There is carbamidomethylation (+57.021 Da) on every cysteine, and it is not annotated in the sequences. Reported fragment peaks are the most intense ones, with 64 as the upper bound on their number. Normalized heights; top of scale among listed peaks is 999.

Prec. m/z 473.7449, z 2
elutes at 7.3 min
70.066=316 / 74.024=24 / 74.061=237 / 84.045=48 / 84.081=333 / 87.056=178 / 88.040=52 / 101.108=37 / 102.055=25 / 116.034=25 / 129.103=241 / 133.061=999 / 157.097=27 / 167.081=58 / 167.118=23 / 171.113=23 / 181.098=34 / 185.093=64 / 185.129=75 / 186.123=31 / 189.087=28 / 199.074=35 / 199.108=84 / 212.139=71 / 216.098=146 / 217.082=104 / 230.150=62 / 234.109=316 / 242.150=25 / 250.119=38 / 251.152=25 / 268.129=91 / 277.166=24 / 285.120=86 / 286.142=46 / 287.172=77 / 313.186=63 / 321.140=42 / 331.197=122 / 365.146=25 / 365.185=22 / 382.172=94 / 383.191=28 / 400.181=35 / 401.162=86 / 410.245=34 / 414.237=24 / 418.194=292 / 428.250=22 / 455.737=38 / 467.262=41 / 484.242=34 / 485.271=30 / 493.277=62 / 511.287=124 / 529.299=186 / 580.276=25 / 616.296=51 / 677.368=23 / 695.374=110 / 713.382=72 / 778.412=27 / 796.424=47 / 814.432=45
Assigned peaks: {"133.06": "y1 +N", "234.11": "y2 +T", "321.14": "y3 +S", "418.19": "y4 +P", "616.30": "y6 +PT", "230.15": "b2 +KT", "331.20": "b3 +T", "428.25": "b4 +P", "529.30": "b5 +T", "713.38": "b7 +PS", "814.43": "b8 +T", "116.03": "y1-NH3", "216.10": "y2-H2O", "217.08": "y2-NH3", "400.18": "y4-H2O", "401.16": "y4-NH3", "212.14": "b2-H2O", "313.19": "b3-H2O", "410.25": "b4-H2O", "511.29": "b5-H2O", "695.37": "b7-H2O", "796.42": "b8-H2O", "101.11": "a1", "157.10": "internal PS-CO", "167.08": "internal PS-H2O", "171.11": "internal TP-CO", "181.10": "internal TP-H2O", "185.09": "internal PS", "189.09": "internal ST", "199.11": "internal TP", "268.13": "internal TPS-H2O", "286.14": "internal TPS", "383.19": "internal PTPS", "484.24": "internal PTPST", "70.07": "immonium P", "74.06": "immonium T", "84.08": "immonium K-NH3", "87.06": "immonium N"}
Proposed peptides:
1) KTTPTPSTN (99%)
Mods: none; Calculated monoisotopic mass: 945.4767 Da; Precursor mass error: -1.6 ppm; Explained intensity: 79%; Cleavages seen: 7 of 8; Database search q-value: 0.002; Protein's organism: Homo sapiens; Measured neutral mass: 945.475 Da; Order not fixed by the main ion series: K1-T2

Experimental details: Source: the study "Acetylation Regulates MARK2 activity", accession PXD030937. Origin (species): Homo sapiens. MARK2-KR immunoprecipitated from transfected 293A cells, SDS-PAGE, band excised, reduced, alkylated, in-gel trypsin digested, C18 desalted; Easy nLC 1200, PepMap C18 25 cm, 60 min gradient, Q Exactive HF DDA top15 HCD; Proteome Discoverer search with phospho and acetyl variable modifications. Experimental condition: strain: 293A; material: immunopurified MARK2 gel band from transfected cells; genotype: MARK2-K82R (kinase inactive) overexpression. Enzymatic digestion was performed using trypsin. Measured on Q Exactive HF (HCD).